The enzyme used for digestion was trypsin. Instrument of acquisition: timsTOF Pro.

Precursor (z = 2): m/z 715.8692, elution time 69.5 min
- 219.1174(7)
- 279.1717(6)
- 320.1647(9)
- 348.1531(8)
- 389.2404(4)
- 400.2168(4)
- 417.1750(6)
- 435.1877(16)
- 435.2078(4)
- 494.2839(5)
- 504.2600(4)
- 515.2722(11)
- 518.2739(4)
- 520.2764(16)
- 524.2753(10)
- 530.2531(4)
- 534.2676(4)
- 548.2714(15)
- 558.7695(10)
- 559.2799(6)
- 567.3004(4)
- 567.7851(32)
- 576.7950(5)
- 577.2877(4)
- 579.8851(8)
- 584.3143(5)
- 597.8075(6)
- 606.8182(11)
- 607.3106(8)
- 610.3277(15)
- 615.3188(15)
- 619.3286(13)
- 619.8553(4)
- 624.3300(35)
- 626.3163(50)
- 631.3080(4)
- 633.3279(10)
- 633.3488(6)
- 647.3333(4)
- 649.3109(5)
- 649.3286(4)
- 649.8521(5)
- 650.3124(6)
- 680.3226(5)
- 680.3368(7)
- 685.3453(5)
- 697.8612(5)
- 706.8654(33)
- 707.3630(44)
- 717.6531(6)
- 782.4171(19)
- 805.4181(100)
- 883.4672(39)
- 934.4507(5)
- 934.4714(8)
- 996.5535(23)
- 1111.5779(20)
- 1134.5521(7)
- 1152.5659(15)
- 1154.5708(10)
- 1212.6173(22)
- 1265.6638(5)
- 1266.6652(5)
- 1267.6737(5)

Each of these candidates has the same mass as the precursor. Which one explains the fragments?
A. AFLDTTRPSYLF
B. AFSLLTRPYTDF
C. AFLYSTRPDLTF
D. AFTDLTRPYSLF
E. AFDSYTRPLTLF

Option: D; peptide: AFTDLTRPYSLF. The b and y ion matches total 13 for A, 5 for B, 4 for C, 17 for D and 7 for E.

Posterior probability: 99%
Interpreted peaks: [(279.17, "y2"), (320.16, "b3"), (348.15, "internal PYS"), (417.18, "b4-H2O"), (435.19, "b4"), (504.26, "internal RPYS"), (518.27, "internal TRPY"), (520.28, "a5"), (524.28, "b9-H2O++"), (530.25, "b5-H2O"), (548.27, "b5"), (567.79, "b10-H2O++"), (576.80, "b10++"), (597.81, "y10-H2O++"), (606.82, "y10++"), (624.33, "b11-H2O++"), (626.32, "y5"), (631.31, "b6-H2O"), (633.33, "b11++"), (649.31, "b6"), (706.87, "precursor-H2O++"), (707.36, "precursor-NH3++"), (782.42, "y6"), (805.42, "b7"), (883.47, "y7"), (996.55, "y8"), (1111.58, "y9"), (1134.55, "b10-H2O"), (1152.57, "b10"), (1212.62, "y10"), (1265.66, "b11"), (1266.67, "b11 M+1"), (1267.67, "b11 M+2")]